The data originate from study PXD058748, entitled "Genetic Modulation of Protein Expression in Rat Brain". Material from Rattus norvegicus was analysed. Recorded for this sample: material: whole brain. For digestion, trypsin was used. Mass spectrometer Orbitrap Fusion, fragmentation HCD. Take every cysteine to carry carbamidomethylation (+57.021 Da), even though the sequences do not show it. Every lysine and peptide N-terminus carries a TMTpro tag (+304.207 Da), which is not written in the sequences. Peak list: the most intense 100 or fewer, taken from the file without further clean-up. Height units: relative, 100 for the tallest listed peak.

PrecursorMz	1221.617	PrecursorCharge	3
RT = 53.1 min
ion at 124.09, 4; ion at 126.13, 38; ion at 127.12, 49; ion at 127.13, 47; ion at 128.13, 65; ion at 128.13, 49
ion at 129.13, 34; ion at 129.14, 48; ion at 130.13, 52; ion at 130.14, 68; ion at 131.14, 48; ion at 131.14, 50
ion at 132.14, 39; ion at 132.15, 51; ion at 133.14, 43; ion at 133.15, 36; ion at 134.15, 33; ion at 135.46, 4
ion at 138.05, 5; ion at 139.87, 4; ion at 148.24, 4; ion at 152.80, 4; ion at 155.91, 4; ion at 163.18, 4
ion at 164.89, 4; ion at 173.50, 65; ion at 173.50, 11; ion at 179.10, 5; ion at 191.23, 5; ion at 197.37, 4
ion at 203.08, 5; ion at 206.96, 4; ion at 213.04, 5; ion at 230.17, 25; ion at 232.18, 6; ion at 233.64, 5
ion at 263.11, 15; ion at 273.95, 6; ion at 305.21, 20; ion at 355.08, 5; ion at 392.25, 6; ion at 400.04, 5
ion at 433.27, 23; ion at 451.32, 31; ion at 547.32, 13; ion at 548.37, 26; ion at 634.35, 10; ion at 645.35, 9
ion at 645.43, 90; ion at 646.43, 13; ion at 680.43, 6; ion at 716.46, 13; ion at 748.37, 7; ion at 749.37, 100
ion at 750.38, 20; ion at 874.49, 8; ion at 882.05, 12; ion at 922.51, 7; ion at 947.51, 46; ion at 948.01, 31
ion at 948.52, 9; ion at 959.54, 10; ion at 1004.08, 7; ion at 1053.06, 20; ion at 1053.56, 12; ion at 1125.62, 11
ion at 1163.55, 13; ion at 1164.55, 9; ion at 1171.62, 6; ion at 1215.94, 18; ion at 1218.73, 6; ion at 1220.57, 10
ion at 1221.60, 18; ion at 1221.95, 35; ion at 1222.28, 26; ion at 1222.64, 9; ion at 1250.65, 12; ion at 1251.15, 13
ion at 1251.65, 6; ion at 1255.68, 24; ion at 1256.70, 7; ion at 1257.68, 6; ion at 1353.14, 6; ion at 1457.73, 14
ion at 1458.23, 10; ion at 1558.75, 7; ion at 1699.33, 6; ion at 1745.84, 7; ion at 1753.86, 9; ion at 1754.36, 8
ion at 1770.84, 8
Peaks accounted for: 451.32 y1, 548.37 y2, 645.43 y3, 716.46 y4, 959.54 y6, 1171.62 y8, 947.51 y14^2, 1053.06 y16^2, 1250.65 y21^2, 1457.73 y25^2, 433.27 b1, 547.32 b2, 634.35 b3, 749.37 b4, 1163.55 b8, 1215.94 prec-17^3, 305.21 intact tag, 126.13 reporter ion, 127.12 reporter ion, 127.13 reporter ion, 128.13 reporter ion, 128.13 reporter ion, 129.13 reporter ion, 129.14 reporter ion, 130.13 reporter ion, 130.14 reporter ion, 131.14 reporter ion, 131.14 reporter ion, 132.14 reporter ion, 132.15 reporter ion, 133.14 reporter ion, 133.15 reporter ion, 134.15 reporter ion, 646.43 y3+i, 750.38 b4+i, 948.01 y14^2+i, 948.52 y14^2+2i, 1053.56 y16^2+i, 1164.55 b8+i, 1251.15 y21^2+i, 1251.65 y21^2+2i, 1458.23 y25^2+i
Top candidate: QNSDPTSEGPGPSPNPPSWVRPDNEAPPK - 0.90
Modified residues: only the fixed ones
Bond coverage: 13 of 28
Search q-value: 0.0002
Stretches of unproven order: P5-E8, G9-S13, P14-N15, P16-R21, P22-D23, N24-E25